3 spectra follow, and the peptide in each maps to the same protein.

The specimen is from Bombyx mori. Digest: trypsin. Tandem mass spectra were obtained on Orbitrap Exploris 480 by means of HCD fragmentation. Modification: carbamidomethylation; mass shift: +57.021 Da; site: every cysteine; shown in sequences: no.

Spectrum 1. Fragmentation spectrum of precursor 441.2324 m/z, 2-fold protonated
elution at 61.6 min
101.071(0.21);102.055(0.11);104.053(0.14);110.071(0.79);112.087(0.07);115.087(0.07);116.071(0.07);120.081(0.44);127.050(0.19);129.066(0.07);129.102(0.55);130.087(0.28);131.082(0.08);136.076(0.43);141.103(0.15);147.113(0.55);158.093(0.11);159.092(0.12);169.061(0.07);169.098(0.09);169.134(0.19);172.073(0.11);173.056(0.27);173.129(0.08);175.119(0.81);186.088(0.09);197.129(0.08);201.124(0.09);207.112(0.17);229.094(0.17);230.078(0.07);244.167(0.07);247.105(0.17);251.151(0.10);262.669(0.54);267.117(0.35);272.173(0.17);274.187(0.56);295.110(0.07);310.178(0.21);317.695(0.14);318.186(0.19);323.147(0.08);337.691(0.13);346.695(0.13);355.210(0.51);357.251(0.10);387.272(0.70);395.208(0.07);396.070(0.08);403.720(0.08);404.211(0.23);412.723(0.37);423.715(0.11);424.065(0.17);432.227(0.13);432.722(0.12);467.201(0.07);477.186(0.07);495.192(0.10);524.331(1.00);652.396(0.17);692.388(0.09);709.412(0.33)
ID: GNGEHIVR (99%)
Interpreted peaks: immonium E at 102.055; immonium H at 110.071; immonium R-NH3 at 112.087; y1-NH3 at 158.093; b2 at 172.073; y1 at 175.119; b3 at 229.094; HI internal at 251.151; y4(2+) at 262.669; y2 at 274.187; y5-H2O(2+) at 318.186; y6-H2O(2+) at 346.695; y3 at 387.272; y7-H2O(2+) at 403.720; y7-NH3(2+) at 404.211; y7(2+) at 412.723; precursor-H2O(2+) at 432.227; precursor-NH3(2+) at 432.722; a5 at 467.201; b5-H2O at 477.186; b5 at 495.192; y4 at 524.331; y6-H2O at 692.388

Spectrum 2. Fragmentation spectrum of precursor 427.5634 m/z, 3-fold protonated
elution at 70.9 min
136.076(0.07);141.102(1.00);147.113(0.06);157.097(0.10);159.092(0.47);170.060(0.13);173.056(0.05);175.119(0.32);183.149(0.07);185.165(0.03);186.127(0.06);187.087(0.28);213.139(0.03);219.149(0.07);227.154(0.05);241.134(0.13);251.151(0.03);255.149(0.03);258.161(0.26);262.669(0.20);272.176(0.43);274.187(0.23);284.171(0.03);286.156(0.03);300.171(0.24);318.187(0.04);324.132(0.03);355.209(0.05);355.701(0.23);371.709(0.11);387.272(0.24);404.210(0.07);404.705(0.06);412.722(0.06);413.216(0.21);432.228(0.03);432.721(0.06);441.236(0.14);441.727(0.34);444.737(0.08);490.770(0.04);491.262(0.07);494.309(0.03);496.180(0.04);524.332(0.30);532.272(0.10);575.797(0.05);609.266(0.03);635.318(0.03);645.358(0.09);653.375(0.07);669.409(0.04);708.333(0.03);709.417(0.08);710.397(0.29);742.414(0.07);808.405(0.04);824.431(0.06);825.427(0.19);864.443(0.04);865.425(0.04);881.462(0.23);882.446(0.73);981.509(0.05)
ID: LWVGN[Deamidated]GEHIVR (98%)
Interpreted peaks: VG internal at 157.097; immonium W at 159.092; GN[Deamidated] internal at 173.056; y1 at 175.119; HI internal at 251.151; WV-CO internal at 258.161; y4(2+) at 262.669; a2 at 272.176; y2 at 274.187; WV internal at 286.156; b2 at 300.171; y5-H2O(2+) at 318.187; GEH internal at 324.132; y6(2+) at 355.701; y3 at 387.272; y7-H2O(2+) at 404.210; y7-NH3(2+) at 404.705; y7(2+) at 413.216; y8-H2O(2+) at 432.721; y8(2+) at 441.727; y9(2+) at 491.262; y4 at 524.332; y5 at 653.375; y6 at 710.397; y7-NH3 at 808.405; y7 at 825.427; y8-H2O at 864.443; y8-NH3 at 865.425; y8 at 882.446; y9 at 981.509

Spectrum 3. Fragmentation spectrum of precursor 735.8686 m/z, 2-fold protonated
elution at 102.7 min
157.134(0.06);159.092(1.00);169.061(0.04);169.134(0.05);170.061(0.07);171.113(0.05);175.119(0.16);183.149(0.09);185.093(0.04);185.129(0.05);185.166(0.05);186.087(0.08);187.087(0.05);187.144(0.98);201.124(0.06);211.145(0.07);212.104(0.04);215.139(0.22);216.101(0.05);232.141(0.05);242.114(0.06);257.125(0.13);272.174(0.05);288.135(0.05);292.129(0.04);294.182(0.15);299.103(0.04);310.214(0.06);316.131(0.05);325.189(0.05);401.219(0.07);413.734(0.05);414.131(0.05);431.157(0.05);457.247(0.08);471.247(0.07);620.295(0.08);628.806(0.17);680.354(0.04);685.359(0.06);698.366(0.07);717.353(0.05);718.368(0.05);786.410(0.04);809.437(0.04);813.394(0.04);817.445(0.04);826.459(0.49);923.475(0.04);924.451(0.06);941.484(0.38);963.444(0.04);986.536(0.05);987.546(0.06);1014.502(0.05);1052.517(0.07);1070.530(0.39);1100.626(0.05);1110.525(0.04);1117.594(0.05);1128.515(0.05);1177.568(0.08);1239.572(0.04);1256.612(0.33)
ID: TLWEDNRVYFK (90%)
Interpreted peaks: immonium W at 159.092; a2 at 187.144; b2 at 215.139; WE-CO internal at 288.135; y2 at 294.182; WE internal at 316.131; b3 at 401.219; y6(2+) at 413.734; WED internal at 431.157; y3 at 457.247; y7(2+) at 471.247; y9-NH3(2+) at 620.295; y9(2+) at 628.806; y6-NH3 at 809.437; y6 at 826.459; y7-H2O at 923.475; y7-NH3 at 924.451; y7 at 941.484; b8 at 1014.502; y8-H2O at 1052.517; y8 at 1070.530; b9 at 1177.568; y9-NH3 at 1239.572; y9 at 1256.612

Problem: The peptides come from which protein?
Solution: Uncharacterized protein (A0A8R1WFA7).

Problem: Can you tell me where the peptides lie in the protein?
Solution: LWVGNGEHIVR (84-94), GNGEHIVR (87-94), TLWEDNRVYFK (153-163).

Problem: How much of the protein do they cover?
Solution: The covered part amounts to 22 of 264 residues (8%).